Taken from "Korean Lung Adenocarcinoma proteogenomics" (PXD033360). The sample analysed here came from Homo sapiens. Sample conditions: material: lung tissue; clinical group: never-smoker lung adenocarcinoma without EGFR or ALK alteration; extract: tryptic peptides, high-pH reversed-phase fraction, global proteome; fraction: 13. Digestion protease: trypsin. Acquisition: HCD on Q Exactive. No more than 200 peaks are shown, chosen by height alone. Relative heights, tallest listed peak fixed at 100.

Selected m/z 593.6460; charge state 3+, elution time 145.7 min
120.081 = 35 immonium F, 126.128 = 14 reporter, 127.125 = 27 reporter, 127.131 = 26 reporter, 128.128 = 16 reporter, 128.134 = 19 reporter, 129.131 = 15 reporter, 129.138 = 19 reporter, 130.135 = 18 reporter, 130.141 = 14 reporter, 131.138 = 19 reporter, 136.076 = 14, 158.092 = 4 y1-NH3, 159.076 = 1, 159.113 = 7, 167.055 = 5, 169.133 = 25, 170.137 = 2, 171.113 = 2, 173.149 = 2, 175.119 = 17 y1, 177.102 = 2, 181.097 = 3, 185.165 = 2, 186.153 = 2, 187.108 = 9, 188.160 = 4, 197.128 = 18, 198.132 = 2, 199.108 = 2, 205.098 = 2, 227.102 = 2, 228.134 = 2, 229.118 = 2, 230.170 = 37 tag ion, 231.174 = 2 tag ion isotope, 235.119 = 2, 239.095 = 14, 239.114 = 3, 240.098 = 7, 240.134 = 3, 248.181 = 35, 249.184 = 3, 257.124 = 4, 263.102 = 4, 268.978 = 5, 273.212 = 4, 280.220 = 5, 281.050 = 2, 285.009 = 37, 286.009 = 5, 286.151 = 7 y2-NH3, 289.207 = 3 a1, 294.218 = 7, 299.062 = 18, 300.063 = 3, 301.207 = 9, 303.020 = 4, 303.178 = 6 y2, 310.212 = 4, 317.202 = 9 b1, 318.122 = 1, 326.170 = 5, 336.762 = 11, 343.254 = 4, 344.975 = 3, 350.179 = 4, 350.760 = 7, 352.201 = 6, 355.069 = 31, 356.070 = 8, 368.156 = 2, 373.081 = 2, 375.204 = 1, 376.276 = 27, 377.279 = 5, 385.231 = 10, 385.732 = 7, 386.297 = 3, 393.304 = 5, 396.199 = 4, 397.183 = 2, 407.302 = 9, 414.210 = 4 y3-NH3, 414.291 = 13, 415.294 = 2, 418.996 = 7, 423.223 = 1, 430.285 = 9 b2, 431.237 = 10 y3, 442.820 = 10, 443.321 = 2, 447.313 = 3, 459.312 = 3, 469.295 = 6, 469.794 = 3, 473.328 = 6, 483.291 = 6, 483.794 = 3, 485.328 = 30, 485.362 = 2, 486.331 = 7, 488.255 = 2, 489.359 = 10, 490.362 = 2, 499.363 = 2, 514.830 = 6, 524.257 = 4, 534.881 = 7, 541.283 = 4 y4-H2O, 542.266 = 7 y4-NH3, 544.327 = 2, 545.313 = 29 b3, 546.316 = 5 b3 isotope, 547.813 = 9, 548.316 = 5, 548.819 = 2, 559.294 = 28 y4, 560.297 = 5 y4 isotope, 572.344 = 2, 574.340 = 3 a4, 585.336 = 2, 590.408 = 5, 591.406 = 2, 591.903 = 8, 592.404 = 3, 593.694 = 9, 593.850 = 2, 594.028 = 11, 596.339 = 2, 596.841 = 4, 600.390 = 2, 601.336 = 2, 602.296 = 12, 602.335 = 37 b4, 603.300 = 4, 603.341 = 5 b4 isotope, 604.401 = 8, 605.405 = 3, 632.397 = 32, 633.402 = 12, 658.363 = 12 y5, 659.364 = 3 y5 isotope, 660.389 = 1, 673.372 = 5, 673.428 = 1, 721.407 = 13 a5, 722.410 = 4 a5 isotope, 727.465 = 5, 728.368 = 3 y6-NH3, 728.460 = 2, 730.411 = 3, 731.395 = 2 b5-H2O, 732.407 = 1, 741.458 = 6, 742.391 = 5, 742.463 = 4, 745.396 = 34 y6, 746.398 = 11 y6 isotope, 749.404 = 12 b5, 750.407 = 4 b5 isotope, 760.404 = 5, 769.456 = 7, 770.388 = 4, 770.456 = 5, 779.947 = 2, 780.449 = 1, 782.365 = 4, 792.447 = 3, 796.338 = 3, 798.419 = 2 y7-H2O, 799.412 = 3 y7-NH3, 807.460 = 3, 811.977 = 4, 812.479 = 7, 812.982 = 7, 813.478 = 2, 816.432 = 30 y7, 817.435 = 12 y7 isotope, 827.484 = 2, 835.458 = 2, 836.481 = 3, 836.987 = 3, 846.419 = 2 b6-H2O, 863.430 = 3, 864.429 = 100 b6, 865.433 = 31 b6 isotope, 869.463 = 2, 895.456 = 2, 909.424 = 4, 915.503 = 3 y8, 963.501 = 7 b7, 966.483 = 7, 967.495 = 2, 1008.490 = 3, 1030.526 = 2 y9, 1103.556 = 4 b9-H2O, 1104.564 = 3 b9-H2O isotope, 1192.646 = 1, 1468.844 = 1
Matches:
* (+229.16)-SLDGFDVASVQQQR: almost certain, 99%
PTMs: a TMT 6/10/11-plex tag on the N-terminus | Calculated monoisotopic mass: 1777.9162 Da | Error: +0.0 ppm | Intensity explained: 47% | Backbone bonds with an ion: 13 of 13 | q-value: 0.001 | Protein: Perilipin-3 (PLIN3, O60664) | Location: 217-230 | Organism: Homo sapiens | Neutral mass: 1777.916 Da | Specificity: one end was not made by the enzyme